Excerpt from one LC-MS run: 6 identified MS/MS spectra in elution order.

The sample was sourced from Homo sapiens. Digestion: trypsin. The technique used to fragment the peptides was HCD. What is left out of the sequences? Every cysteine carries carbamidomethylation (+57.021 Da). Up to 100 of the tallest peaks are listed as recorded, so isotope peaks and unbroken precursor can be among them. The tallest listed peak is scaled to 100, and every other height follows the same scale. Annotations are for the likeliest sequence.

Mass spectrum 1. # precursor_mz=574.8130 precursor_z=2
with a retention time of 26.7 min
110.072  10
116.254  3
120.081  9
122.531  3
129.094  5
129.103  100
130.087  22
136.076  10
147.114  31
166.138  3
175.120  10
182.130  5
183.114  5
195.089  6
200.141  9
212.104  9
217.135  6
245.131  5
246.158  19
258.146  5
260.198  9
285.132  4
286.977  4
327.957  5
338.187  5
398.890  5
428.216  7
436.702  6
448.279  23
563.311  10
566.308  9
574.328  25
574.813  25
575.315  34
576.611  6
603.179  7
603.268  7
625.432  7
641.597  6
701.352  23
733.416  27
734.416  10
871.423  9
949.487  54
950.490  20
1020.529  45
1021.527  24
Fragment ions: 147.114 y1 +K, 260.198 y2 +L, 448.279 y4 +ST, 563.311 y5 +N[Deamidated], 733.416 y7 +GL, 949.487 y9 +SE, 1020.529 y10 +A, 200.141 b2 +KA, 701.352 b7, 129.103 y1-H2O, 130.087 y1-NH3, 182.130 b2-H2O, 183.114 b2-NH3, 871.423 b9-H2O, 436.702 b9-NH3 2+, 566.308 p-NH3 2+, 574.813 p 2+, 575.315 p 2+ iso1, 734.416 y7 iso1, 950.490 y9 iso1, 1021.527 y10 iso1
Hits:
1. KASEGLN[Deamidated]STLK (near certain, 99%)
Monoisotopic mass: 1147.6085 Da | Error: +2.6 ppm | Cleavages seen: 7 of 10 | Species: Homo sapiens

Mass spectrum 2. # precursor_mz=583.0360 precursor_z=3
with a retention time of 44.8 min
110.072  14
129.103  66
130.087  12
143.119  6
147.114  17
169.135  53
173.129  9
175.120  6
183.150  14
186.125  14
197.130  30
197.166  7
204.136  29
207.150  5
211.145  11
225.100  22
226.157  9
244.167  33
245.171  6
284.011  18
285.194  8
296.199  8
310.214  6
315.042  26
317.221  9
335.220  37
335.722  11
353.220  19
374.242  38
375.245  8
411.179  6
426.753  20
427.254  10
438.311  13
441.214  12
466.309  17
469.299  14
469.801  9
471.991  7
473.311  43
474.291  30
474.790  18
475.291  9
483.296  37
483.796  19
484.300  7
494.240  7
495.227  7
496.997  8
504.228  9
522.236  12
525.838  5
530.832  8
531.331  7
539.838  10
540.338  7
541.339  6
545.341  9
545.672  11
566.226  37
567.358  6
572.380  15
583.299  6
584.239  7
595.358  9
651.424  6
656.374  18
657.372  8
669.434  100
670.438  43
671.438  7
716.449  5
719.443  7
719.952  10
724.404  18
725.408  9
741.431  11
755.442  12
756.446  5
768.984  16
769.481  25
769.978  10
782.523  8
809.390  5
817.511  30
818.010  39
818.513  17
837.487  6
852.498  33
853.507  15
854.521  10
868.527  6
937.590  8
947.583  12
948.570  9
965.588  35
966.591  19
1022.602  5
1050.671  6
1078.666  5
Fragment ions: 147.114 y1 +K, 204.136 y2 +G, 317.221 y3 +I, 374.242 y4 +G, 473.311 y5 +V, 572.380 y6 +V, 669.434 y7 +P, 335.220 y7 2+, 782.523 y8 +L, 719.443 y13 2+, 768.984 y14 2+ +V, 817.511 y15 2+ +P, 545.341 y15 3+, 211.145 b2 +IP, 310.214 b3 +V, 837.487 b7, 965.588 b8 +K, 483.296 b8 2+, 1078.666 b9 +L, 539.838 b9 2+, 129.103 y1-H2O, 130.087 y1-NH3, 186.125 y2-H2O, 947.583 b8-H2O, 474.291 b8-H2O 2+, 530.832 b9-H2O 2+, 183.150 a2, 937.590 a8, 1050.671 a9, 296.199 int(PVV), 353.220 int(PVVG), 438.311 int(KLPV), 466.309 int(PVVGI), 595.358 int(PVLRE), 724.404 int(PVLREE), 335.722 y7 2+ iso1, 375.245 y4 iso1, 474.790 b8-H2O 2+ iso1, 475.291 b8-H2O 2+ iso2, 483.796 b8 2+ iso1, 484.300 b8 2+ iso2, 531.331 b9-H2O 2+ iso1, 540.338 b9 2+ iso1, 545.672 y15 3+ iso1, 670.438 y7 iso1, 671.438 y7 iso2, 725.408 int(PVLREE) iso1, 769.481 y14 2+ iso1, 769.978 y14 2+ iso2, 818.010 y15 2+ iso1, 818.513 y15 2+ iso2, 966.591 b8 iso1
Hits:
1. IPVLREEKLPVVGIGK (near certain, 99%)
Monoisotopic mass: 1746.0767 Da | Error: +5.4 ppm | Cleavages seen: 12 of 15 | Species: Homo sapiens

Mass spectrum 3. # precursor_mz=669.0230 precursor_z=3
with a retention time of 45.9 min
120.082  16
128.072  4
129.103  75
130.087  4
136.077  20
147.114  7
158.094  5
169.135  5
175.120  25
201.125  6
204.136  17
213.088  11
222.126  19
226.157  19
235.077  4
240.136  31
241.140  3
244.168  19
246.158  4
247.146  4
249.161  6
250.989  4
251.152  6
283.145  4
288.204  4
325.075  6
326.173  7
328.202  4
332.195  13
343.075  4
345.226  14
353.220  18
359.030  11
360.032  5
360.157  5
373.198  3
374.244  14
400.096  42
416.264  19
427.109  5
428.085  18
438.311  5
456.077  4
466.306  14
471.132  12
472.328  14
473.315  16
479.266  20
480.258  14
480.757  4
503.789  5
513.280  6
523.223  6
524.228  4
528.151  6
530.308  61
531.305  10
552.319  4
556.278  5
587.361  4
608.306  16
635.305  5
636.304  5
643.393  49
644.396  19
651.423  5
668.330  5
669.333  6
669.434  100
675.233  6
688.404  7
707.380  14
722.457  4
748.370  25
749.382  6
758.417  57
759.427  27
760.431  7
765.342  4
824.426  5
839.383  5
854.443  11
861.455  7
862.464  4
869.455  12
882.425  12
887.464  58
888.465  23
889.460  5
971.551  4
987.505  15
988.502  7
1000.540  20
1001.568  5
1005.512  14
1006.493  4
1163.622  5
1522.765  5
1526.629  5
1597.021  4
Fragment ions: 175.120 y1 +R, 288.204 y2 +L, 345.226 y3 +G, 416.264 y4 +A, 530.308 y5 +N, 643.393 y6 +I, 758.417 y7 +D, 887.464 y8 +Q[Deamidated], 1000.540 y9 +I, 1163.622 y10 +Y, 1522.765 y13 +PDF, 1005.512 b8, 158.094 y1-NH3, 328.202 y3-NH3, 513.280 y5-NH3, 869.455 y8-H2O, 240.136 b2-H2O, 987.505 b8-H2O, 213.088 int(PD), 226.157 int(KP), 360.157 int(PDF), 523.223 int(PDFY), 636.304 int(PDFYI), 748.370 int(PKPDFY), 120.082 imm F, 136.077 imm Y, 241.140 b2-H2O iso1, 524.228 int(PDFY) iso1, 644.396 y6 iso1, 759.427 y7 iso1, 760.431 y7 iso2, 888.465 y8 iso1, 988.502 b8-H2O iso1
Hits:
1. EKPKPDFYIQ[Deamidated]DINAGLR (near certain, 99%)
Monoisotopic mass: 2004.0316 Da | Error: +7.7 ppm | Cleavages seen: 11 of 16 | Species: Homo sapiens

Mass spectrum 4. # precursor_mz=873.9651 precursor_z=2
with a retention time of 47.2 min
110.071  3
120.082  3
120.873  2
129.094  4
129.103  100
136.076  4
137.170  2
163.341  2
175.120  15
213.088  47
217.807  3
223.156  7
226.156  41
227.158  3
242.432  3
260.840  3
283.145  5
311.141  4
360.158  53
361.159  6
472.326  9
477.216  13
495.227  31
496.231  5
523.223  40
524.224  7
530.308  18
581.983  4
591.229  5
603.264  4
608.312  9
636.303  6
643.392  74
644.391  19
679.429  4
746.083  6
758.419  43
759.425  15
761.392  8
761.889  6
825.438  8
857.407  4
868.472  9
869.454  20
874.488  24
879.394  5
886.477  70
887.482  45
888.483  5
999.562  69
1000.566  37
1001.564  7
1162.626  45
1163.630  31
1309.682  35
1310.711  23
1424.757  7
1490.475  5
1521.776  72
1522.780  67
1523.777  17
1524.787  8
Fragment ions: 175.120 y1 +R, 530.308 y5, 643.392 y6 +I, 758.419 y7 +D, 886.477 y8 +Q, 999.562 y9 +I, 1162.626 y10 +Y, 1521.776 y13 +PDF, 761.392 y13 2+, 825.438 y14 2+ +K, 226.156 b2 +PK, 868.472 y8-H2O, 869.454 y8-NH3, 213.088 int(PD), 283.145 int(FY-CO), 311.141 int(FY), 360.158 int(PDF), 523.223 int(PDFY), 636.303 int(PDFYI), 120.082 imm F, 136.076 imm Y, 227.158 b2 iso1, 361.159 int(PDF) iso1, 524.224 int(PDFY) iso1, 644.391 y6 iso1, 759.425 y7 iso1, 761.889 y13 2+ iso1, 887.482 y8 iso1, 888.483 y8 iso2, 1000.566 y9 iso1, 1001.564 y9 iso2, 1163.630 y10 iso1, 1522.780 y13 iso1, 1523.777 y13 iso2, 1524.787 y13 iso3
Hits:
1. PKPDFYIQDINAGLR (near certain, 99%)
Monoisotopic mass: 1745.9101 Da | Error: +3.2 ppm | Cleavages seen: 9 of 14 | Species: Homo sapiens

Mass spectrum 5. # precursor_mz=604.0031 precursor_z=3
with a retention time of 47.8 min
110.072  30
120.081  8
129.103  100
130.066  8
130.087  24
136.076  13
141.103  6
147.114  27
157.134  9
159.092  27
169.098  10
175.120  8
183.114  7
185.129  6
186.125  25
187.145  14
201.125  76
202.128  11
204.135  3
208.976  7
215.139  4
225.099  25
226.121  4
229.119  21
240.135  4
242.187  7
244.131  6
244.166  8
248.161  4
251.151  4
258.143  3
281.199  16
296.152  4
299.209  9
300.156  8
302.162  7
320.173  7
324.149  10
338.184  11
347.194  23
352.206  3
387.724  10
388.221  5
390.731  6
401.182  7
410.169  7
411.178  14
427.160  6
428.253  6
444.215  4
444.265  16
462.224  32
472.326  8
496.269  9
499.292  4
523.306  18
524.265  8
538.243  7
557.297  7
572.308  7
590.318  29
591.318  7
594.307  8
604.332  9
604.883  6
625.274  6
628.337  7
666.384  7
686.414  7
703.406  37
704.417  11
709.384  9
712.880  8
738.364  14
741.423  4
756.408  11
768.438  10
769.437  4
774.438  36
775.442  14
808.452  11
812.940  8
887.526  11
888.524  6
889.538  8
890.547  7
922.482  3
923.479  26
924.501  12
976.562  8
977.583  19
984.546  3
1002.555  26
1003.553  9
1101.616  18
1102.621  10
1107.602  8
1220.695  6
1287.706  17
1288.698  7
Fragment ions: 147.114 y1 +K, 347.194 y3 +AE, 462.224 y4 +D, 590.318 y5 +K, 703.406 y6 +L, 352.206 y6 2+, 774.438 y7 +A, 387.724 y7 2+, 887.526 y8 +I, 444.265 y8 2+, 1002.555 y9 +D, 1101.616 y10 +V, 1287.706 y11 +W, 712.880 y12 2+ +H, 756.408 y13 2+ +S, 812.940 y14 2+ +L, 186.125 b2 +GK, 299.209 b3 +L, 523.306 b5 +SH, 709.384 b6 +W, 808.452 b7 +V, 923.479 b8 +D, 1107.602 b10 +IA, 1220.695 b11 +L, 129.103 y1-H2O, 130.087 y1-NH3, 258.143 y2-H2O, 130.066 y2-NH3 2+, 444.215 y4-H2O, 572.308 y5-H2O, 984.546 y9-H2O, 169.098 b2-NH3, 281.199 b3-H2O, 141.103 b3-H2O 2+, 666.384 b12-NH3 2+, 157.134 int(IA-CO), 183.114 int(LS-H2O), 185.129 int(IA), 201.125 int(LS), 225.099 int(SH), 229.119 int(DI), 242.187 int(KL), 244.131 int(KD), 296.152 int(HW-CO), 300.156 int(DIA), 320.173 int(LSH-H2O), 324.149 int(HW), 338.184 int(LSH), 401.182 int(WVD), 411.178 int(SHW), 428.253 int(ALKD), 524.265 int(LSHW), 538.243 int(HWVD), 110.072 imm H, 159.092 imm W, 202.128 int(LS) iso1, 591.318 y5 iso1, 775.442 y7 iso1, 888.524 y8 iso1, 1003.553 y9 iso1, 1102.621 y10 iso1
Hits:
1. GKLSHWVDIALKDAEK (near certain, 99%)
Monoisotopic mass: 1808.9785 Da | Error: +5.0 ppm | Cleavages seen: 13 of 15 | Species: Homo sapiens

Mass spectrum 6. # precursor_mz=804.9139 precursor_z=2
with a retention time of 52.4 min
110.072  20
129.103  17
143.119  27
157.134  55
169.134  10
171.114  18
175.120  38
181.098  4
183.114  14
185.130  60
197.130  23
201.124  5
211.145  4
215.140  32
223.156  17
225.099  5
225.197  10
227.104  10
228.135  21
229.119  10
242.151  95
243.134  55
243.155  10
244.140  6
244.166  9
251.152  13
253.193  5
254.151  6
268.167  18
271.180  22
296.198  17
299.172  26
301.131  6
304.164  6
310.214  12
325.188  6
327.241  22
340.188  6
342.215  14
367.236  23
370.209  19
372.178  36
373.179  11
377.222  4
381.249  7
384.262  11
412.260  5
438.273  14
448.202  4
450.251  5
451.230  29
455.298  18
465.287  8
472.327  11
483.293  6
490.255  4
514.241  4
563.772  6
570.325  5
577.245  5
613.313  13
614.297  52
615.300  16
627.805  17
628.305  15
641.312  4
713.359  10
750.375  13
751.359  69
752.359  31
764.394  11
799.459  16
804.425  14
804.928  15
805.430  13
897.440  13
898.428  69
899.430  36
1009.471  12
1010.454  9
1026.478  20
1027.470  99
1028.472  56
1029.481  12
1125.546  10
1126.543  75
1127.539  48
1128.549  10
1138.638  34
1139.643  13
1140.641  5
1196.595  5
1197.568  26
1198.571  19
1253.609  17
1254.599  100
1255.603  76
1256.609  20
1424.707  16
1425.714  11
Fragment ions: 175.120 y1 +R, 304.164 y2 +Q[Deamidated], 451.230 y3 +F, 614.297 y4 +Y, 751.359 y5 +H, 898.428 y6 +F, 1027.470 y7 +E, 514.241 y7 2+, 1126.543 y8 +V, 563.772 y8 2+, 1197.568 y9 +A, 1254.599 y10 +G, 627.805 y10 2+, 1424.707 y12 +GL, 185.130 b2 +AL, 242.151 b3 +G, 412.260 b5 +LG, 483.293 b6 +A, 1009.471 y7-H2O, 1010.454 y7-NH3, 465.287 b6-H2O, 157.134 a2, 384.262 a5, 455.298 a6, 143.119 int(LG-CO), 171.114 int(LG), 201.124 int(VE-CO), 228.135 int(GLG), 229.119 int(VE), 299.172 int(GLGA), 301.131 int(HY), 448.202 int(FHY), 577.245 int(EFHY), 110.072 imm H, 243.155 b3 iso1, 615.300 y4 iso1, 628.305 y10 2+ iso1, 752.359 y5 iso1, 899.430 y6 iso1, 1028.472 y7 iso1, 1029.481 y7 iso2, 1127.539 y8 iso1, 1128.549 y8 iso2, 1198.571 y9 iso1, 1255.603 y10 iso1, 1256.609 y10 iso2, 1425.714 y12 iso1
Hits:
1. ALGLGAVEFHYFQ[Deamidated]R (near certain, 99%)
Monoisotopic mass: 1607.8096 Da | Error: +2.2 ppm | Cleavages seen: 12 of 13 | Species: Homo sapiens